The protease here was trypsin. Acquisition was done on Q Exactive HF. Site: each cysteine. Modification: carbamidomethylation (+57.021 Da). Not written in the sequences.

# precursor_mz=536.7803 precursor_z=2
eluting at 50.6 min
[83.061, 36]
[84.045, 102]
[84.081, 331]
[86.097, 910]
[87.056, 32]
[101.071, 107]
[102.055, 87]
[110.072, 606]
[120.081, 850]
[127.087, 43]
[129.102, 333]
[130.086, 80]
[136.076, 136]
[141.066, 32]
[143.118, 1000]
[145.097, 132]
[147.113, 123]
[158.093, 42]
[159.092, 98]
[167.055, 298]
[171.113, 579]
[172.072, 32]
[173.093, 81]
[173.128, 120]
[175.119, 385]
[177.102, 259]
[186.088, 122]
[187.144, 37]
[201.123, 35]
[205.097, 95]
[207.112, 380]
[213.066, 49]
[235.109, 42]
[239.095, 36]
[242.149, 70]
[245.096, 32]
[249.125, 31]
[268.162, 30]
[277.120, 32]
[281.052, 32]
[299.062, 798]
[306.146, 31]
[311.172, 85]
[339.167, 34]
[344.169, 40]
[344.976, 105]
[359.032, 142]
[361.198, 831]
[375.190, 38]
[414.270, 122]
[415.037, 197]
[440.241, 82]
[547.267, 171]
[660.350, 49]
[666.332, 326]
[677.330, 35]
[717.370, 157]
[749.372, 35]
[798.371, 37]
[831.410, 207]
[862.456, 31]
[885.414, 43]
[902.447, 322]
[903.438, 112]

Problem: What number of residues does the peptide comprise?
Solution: The peptide is 10 residues long.

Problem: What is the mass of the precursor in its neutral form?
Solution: The neutral mass is 1071.546 Da, from (m/z − 1.00728) × 2.

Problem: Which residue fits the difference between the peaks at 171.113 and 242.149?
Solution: Peak-to-peak difference 71.036; matches alanine (A), residue mass 71.037.

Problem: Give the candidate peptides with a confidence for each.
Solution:
* AVANGLADWR (prob. 99%)

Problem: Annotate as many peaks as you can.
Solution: 143.12 = a2+ | 86.10 = immonium L/I | 361.20 = y2+ | 171.11 = b2+ | 175.12 = y1+ | 902.45 = y8+ | 831.41 = y7+ | 547.27 = y4+ | 717.37 = y6+ | 186.09 = internal AN | 159.09 = immonium W | 242.15 = b3+ | 660.35 = y5+ | 885.41 = y8-NH3+ | 158.09 = y1-NH3+ | 344.17 = y2-NH3+ | 339.17 = b4-NH3+ | 87.06 = immonium N | 172.07 = internal NG